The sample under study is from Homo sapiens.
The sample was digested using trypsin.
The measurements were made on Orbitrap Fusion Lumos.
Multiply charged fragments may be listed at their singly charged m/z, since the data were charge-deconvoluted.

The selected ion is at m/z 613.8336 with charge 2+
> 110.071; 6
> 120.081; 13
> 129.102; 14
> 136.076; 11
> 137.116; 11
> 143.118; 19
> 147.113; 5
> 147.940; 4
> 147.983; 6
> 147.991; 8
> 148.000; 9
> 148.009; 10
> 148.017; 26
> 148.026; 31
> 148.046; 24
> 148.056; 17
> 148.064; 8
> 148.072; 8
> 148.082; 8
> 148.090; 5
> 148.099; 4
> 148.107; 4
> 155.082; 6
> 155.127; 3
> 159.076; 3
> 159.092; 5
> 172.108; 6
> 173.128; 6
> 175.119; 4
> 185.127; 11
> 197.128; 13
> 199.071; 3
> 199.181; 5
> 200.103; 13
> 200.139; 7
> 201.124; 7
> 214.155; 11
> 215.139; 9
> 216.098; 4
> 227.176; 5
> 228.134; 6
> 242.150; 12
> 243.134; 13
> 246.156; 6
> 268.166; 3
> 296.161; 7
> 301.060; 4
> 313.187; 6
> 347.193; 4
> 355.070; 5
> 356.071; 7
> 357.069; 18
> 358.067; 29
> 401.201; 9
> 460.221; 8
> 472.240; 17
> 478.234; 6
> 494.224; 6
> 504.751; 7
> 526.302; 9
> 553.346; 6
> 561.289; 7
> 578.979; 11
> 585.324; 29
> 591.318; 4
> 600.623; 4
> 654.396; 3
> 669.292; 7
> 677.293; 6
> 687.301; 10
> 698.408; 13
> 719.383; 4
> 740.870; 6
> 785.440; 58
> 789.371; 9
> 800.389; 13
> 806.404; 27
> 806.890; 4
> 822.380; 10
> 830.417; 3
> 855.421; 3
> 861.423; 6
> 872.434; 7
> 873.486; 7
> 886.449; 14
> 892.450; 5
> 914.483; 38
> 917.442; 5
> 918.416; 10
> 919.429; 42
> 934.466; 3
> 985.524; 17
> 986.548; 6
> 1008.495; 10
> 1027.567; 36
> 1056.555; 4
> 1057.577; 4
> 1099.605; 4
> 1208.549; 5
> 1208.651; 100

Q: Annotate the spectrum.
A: [(185.127, "y1 +R(+10)"), (401.201, "y3 +SE"), (472.240, "y4 +A"), (585.324, "y5 +L"), (698.408, "y6 +I"), (785.440, "y7 +S"), (914.483, "y8 +E"), (1027.567, "y9 +L"), (200.103, "b2 +QA"), (313.187, "b3 +L"), (296.161, "b3-NH3"), (172.108, "a2")]

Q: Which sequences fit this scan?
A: QALESILASER(+10) [98%]

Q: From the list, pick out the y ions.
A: y1, y3, y4, y5, y6, y7, y8 and y9.

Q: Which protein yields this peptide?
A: Rab3 GTPase-activating protein non-catalytic subunit (RAB3GAP2, Q9H2M9), residues 593 to 603.

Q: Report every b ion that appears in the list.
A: b2 and b3.